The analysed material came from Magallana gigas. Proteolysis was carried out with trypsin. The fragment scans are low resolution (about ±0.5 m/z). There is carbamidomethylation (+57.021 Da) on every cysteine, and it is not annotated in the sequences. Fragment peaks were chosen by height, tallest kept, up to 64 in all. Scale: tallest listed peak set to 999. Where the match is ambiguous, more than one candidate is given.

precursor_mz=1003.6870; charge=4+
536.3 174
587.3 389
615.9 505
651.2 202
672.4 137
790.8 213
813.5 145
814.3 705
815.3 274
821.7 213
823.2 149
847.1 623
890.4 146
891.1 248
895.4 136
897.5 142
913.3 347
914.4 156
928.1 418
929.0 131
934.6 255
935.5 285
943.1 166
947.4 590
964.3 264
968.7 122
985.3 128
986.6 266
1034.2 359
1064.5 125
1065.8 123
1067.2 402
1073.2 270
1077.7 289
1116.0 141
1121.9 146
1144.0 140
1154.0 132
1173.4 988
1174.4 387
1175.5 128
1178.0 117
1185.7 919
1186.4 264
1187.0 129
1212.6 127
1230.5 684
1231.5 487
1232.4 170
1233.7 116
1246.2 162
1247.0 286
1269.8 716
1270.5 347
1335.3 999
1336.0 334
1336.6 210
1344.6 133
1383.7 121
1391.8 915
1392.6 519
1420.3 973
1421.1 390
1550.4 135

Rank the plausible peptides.
- EYMETQMGPDYYYGRPYPQPAMIGPYVYDMETR - 0.99

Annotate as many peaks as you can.
y4 536.3, y9^2 587.3, y10^2 615.9, y5 651.2, y11^2 672.4, y6 814.3, y6 13C 815.3, y7-H2O or b7-H2O 895.4, y7 or b7 913.3, y16^2 934.6, b15^2 943.1, y26^3 1034.2, b9 1067.2, b17^2 1073.2, y27^3 1077.7, b18^2 1121.9, y29^3 1154.0, y9 1173.4, y9 13C 1174.4, b19^2 1185.7, y10 1230.5, y10 13C 1231.5, b21^2 1269.8, b22^2 1335.3, b23^2 1391.8, b24^2 1420.3, y26^2 or b26^2 1550.4

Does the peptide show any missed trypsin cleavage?
None.

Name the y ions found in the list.
y4, y5, y6, y9, y10, y11, y16, y26, y27 and y29.

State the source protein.
Voltage-dependent calcium channel gamma-5 subunit (CGI_10008416, K1QX73), residues 242 to 274; the same sequence is also encoded elsewhere (other genes: 6).